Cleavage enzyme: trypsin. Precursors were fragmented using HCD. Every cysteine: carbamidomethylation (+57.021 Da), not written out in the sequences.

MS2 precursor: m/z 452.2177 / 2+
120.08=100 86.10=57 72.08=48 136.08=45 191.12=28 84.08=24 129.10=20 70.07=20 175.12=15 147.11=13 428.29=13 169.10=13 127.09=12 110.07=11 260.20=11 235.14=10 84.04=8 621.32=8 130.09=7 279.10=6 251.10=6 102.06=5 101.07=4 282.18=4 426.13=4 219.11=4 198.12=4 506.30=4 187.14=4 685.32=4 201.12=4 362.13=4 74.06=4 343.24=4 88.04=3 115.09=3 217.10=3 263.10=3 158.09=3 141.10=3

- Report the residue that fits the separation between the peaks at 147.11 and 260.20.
  A difference of 113.09 is observed; it matches leucine or isoleucine (L/I), residue mass 113.08.

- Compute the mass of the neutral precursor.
  Using (m/z − 1.00728) × 2, the mass is 902.421 Da.

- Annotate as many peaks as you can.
  120.08,imm(F)
86.10,imm(L/I)
136.08,imm(Y)
191.12,a2
84.08,imm(K-17)
129.10,y1-18
147.11,y1
260.20,y2
621.32,y5-64
130.09,y1-17
279.10,DY internal
251.10,DY-28 internal
219.11,b2
506.30,y4-64
685.32,y5
343.24,y3-64
88.04,imm(D)
263.10,FD internal

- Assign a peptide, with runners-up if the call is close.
  AFDYM(ox)LK - 95%

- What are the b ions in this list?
  b2.